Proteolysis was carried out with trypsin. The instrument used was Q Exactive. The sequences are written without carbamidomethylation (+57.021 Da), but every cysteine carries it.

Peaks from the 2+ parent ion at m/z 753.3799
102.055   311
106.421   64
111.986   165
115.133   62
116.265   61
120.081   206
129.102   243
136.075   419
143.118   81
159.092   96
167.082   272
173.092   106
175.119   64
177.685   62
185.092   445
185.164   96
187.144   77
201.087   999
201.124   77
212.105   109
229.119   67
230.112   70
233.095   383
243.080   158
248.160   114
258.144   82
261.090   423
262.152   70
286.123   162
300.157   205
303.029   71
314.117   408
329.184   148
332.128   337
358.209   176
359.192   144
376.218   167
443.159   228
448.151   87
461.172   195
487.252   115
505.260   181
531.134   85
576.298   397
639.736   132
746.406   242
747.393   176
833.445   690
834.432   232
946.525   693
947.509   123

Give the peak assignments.
201.087 [internal AE] | 946.525 [y9] | 833.445 [y8] | 261.090 [b2] | 314.117 [b3-18] | 576.298 [y5] | 233.095 [a2] | 332.128 [b3] | 102.055 [a1] | 129.102 [y1-18] | 746.406 [y7] | 443.159 [b4-18] | 300.157 [internal AEV] | 461.172 [b4] | 505.260 [y4] | 358.209 [y3-18] | 376.218 [y3] | 243.080 [b2-18] | 329.184 [internal SGIA] | 359.192 [y3-17] | 487.252 [y4-18] | 248.160 [y2] | 212.105 [internal QT-18] | 173.092 [internal AE-28] | 258.144 [internal ISG] | 201.124 [internal IS] | 230.112 [internal QT] | 229.119 [internal EV]

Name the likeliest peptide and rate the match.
{"EMAEVISGIAEQTK": 0.99}

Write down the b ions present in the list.
b2, b3 and b4.

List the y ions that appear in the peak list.
y2, y3, y4, y5, y7, y8 and y9.